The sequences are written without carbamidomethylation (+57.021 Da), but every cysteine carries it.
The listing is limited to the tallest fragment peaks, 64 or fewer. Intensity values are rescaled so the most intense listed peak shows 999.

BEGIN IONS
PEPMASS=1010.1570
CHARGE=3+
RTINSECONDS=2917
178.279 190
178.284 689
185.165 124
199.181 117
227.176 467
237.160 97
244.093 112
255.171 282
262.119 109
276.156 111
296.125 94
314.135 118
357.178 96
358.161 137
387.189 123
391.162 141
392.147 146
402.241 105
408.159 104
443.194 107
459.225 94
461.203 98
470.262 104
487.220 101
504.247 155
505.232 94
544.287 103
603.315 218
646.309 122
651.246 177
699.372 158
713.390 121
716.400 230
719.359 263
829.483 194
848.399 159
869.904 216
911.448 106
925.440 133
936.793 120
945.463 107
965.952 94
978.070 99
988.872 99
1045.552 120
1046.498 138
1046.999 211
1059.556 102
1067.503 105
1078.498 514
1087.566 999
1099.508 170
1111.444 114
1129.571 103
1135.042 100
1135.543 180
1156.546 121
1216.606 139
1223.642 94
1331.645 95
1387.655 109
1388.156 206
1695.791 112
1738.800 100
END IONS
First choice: TLSVSGISQMMAYGALDSKNDLIENNEK (20%) / LIYEPPRYM[+15.9949]SIAQCCEQLLEIEEK (5%)
Neutral mass: 3027.449 Da
Assignments for the leading candidate: 276.156: y2; 504.247: y4; 1216.606: y10; 1078.498: y19++; 1135.543: b11; 487.220: y4-NH3; 470.262: b5-H2O

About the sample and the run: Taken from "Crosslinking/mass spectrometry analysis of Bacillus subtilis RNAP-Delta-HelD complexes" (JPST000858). Sulfo-SDA photo-crosslinking, SDS-PAGE band excision, in-gel digestion, StageTip desalting; 10% injected directly, 90% SEC-fractionated (Superdex Peptide); C18 nanoLC, Orbitrap Fusion Lumos DDA, HCD, charge 3-7+. Conditions of this sample: organism: Bacillus subtilis; material: purified RNA polymerase complex; genotype: RNAP from helD and rpoE (delta) deletion strain; treatment: delta and HelD added; extract: SEC-enriched crosslinked peptides; fraction: SEC fraction 5. Proteins were digested with trypsin. Note that the instrument was Orbitrap Fusion Lumos.